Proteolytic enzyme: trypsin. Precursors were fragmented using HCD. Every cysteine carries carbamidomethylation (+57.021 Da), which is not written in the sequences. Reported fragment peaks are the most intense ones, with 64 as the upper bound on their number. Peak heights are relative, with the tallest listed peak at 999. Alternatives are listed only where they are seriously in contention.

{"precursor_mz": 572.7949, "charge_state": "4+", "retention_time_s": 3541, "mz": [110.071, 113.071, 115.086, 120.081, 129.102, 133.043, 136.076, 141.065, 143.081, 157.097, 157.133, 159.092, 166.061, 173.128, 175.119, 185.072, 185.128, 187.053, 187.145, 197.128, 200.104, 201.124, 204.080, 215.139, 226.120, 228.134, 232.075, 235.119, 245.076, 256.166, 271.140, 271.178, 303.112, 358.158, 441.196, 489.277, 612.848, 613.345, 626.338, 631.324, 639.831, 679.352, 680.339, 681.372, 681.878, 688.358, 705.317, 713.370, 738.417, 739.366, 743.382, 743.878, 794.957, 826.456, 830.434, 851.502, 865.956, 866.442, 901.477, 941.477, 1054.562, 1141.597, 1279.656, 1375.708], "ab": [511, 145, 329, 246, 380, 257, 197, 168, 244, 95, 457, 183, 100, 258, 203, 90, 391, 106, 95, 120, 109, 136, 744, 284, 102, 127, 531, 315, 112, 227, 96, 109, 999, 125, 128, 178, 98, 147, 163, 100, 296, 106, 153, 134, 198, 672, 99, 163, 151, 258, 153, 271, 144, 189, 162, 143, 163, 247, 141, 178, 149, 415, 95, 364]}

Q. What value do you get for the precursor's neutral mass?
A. 2287.150 Da, calculated as (m/z − 1.00728) × 4.

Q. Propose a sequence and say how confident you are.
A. {"CAALAAAGVQPHSLDLSHNSLR": "99%"}

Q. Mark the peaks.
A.
mz,ion
110.071,imm(H)
115.086,internal AA-CO
129.102,internal GV-CO
133.043,a1
143.081,internal AA
157.097,internal GV
157.133,internal AL-CO
173.128,internal SL-CO
175.119,y1
185.128,internal AL
200.104,internal AAG
201.124,internal SL
204.080,a2
226.120,internal QP
228.134,internal VQ
232.075,b2
235.119,internal PH
256.166,internal AAL
271.140,internal AAAG
271.178,y2-NH3
303.112,b3
489.277,y4
626.338,y5
631.324,y11-NH3++
639.831,y11++
679.352,y12-H2O++
688.358,y12++
713.370,y6
743.382,y13-H2O++
743.878,y13-NH3++
826.456,y7
830.434,y15++
865.956,y16++
901.477,y17++
941.477,y8
1054.562,y9
1141.597,y10
1375.708,y12

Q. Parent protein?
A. Monocyte differentiation antigen CD14 (CD14, P08571), residues 241 to 262.

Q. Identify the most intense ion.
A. m/z 303.112 is identified as b3, representing the first 3 residues (CAA), charge 1+.

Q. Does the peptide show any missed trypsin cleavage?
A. Zero.